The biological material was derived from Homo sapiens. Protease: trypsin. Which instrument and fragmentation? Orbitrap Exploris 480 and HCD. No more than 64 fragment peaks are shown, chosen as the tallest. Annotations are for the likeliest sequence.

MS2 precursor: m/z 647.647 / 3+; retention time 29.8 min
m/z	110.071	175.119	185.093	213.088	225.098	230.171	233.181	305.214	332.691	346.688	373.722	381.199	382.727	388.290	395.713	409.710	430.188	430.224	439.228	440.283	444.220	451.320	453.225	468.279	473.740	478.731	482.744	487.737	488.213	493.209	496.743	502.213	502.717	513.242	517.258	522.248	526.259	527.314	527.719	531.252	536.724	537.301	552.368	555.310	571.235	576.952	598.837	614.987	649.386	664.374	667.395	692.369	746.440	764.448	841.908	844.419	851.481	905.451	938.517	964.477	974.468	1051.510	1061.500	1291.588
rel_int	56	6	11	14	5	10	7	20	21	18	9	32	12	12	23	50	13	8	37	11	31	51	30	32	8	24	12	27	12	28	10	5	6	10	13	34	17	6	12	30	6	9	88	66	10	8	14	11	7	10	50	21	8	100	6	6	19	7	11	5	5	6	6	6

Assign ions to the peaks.
imm(H) at 110.071 | internal-SP at 185.093 | internal-PD at 213.088 | internal-SH at 225.098 | whole tag at 305.214 | b3²⁺ at 346.688 | y4-H2O²⁺ at 373.722 | b4-H3PO4²⁺ at 381.199 | y4²⁺ at 382.727 | b5-H3PO4²⁺ at 409.710 | b4²⁺ at 430.188 | a1 at 440.283 | y1 at 451.320 | b6-H3PO4²⁺ at 453.225 | b1 at 468.279 | b6-H2O²⁺ at 493.209 | b7-H3PO4²⁺ at 496.743 | b6²⁺ at 502.213 | b6²⁺ 13C at 502.717 | a2 at 527.314 | b7-H2O²⁺ at 536.724 | b2-H2O at 537.301 | y2 at 552.368 | b2 at 555.310 | parent-H3PO4³⁺ at 614.987 | y3-H2O at 649.386 | a3 at 664.374 | y3 at 667.395 | b3 at 692.369 | y4-H2O at 746.440 | y4 at 764.448 | y5 at 851.481 | b6-H3PO4 at 905.451 | y6 at 938.517 | b10-H3PO4 at 1291.588

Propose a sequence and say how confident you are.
{"[+304.2071]-YSHS[+79.9663]GSSSPDTK[+304.2071]": "very high"}